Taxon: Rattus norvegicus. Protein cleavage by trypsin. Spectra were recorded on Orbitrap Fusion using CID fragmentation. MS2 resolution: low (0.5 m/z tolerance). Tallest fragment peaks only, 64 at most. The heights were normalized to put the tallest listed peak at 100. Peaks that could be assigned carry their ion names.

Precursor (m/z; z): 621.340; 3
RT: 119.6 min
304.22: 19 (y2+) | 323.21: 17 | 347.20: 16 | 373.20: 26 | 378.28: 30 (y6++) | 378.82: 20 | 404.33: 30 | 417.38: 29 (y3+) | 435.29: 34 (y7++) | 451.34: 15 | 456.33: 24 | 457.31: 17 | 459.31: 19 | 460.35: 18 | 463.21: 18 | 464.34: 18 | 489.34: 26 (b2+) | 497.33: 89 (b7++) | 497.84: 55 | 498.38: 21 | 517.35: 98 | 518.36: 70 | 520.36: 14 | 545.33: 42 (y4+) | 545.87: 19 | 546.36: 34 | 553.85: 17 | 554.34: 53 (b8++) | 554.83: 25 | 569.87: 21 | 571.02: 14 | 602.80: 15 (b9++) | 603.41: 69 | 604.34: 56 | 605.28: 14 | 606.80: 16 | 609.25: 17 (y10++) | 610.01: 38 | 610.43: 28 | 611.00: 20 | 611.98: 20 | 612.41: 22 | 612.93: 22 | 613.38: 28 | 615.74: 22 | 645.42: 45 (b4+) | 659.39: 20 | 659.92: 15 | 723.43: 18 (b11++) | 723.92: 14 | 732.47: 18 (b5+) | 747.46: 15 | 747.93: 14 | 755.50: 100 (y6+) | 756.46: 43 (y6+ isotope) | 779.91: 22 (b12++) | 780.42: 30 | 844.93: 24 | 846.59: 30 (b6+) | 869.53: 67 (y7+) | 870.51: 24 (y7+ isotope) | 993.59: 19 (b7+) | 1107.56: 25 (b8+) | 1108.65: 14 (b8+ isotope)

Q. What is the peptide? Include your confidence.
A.
1. [iTRAQ8plex]-AIGVSNFNPLQIER, probability 99%

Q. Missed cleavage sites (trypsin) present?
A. No missed cleavages.

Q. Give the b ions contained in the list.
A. b2, b4, b5, b6, b7, b8, b9, b11 and b12.

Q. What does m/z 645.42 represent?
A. The peak at m/z 645.42 comes from b4+, that is, the first 4 residues (AIGV), charge 1+.

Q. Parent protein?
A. Aldo-keto reductase family 1 member B1 (Akr1b1, P07943), residues 156 to 169; it is shared, with other genes numbering 2.